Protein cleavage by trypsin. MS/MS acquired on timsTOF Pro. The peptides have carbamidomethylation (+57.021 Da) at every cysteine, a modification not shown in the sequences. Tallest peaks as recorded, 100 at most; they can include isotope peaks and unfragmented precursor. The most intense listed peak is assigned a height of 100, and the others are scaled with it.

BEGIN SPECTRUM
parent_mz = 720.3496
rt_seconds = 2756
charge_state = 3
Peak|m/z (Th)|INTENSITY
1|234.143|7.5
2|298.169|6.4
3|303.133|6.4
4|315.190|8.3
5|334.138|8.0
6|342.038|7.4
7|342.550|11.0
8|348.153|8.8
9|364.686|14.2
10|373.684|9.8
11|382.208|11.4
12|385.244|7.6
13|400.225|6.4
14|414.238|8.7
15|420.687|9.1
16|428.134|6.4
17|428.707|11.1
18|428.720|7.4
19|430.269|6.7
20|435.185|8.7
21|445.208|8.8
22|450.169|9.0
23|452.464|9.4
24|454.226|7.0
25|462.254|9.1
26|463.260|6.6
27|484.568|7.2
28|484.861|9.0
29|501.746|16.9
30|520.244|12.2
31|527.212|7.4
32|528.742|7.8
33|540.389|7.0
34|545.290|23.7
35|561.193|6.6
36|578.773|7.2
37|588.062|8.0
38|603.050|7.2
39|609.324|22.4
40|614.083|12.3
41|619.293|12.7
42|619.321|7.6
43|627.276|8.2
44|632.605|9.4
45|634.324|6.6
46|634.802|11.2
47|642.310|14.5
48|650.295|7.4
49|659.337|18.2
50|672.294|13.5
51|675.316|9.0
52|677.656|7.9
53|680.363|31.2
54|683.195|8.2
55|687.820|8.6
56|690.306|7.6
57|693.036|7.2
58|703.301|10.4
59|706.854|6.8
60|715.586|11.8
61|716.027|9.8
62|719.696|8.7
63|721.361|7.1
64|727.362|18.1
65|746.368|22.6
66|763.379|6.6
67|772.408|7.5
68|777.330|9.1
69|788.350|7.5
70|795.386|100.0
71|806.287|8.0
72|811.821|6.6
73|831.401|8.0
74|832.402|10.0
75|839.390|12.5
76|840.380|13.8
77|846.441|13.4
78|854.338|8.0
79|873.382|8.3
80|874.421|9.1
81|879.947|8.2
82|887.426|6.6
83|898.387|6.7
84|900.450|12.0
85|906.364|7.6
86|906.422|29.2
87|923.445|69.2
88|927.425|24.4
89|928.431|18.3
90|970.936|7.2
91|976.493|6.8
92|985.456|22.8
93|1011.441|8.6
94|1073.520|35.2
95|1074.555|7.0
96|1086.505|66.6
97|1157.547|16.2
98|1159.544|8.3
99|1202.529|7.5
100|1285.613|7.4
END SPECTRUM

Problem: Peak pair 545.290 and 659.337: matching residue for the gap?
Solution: The separation is 114.047, consistent with asparagine (N) at residue mass 114.043.

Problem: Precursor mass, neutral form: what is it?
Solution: Subtract 1.00728 from the m/z and multiply the result by 3: 2158.027 Da.

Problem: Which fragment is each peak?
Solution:
234.143 → y2 +SK
462.254 → y4 +DI
609.324 → y5 +F
680.363 → y6 +A
795.386 → y7 +D
923.445 → y8 +Q
1086.505 → y9 +Y
1157.547 → y10 +A
1285.613 → y11 +Q
430.269 → b4
545.290 → b5 +D
659.337 → b6 +N
746.368 → b7 +S
373.684 → b7++
874.421 → b8 +Q
501.746 → b9++ +Q
1073.520 → b10 +A
906.422 → y8-NH3
634.802 → y11-NH3++
642.310 → b6-NH3
364.686 → b7-H2O++
428.707 → b8-H2O++
985.456 → b9-NH3
528.742 → b10-NH3++
840.380 → b15-H2O++
898.387 → b16-NH3++
334.138 → internal DAF

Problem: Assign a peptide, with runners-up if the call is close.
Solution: KTTVDNSQQAYQDAFDISK, probability 0.99

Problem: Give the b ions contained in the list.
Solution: b4, b5, b6, b7, b8, b9 and b10.

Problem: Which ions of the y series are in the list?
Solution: y2, y4, y5, y6, y7, y8, y9, y10 and y11.

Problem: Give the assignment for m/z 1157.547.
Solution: That's y10 at m/z 1157.547, in other words the last 10 residues (AYQDAFDISK), charge 1+.

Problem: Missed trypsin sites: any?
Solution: Uncut after K1; total 1.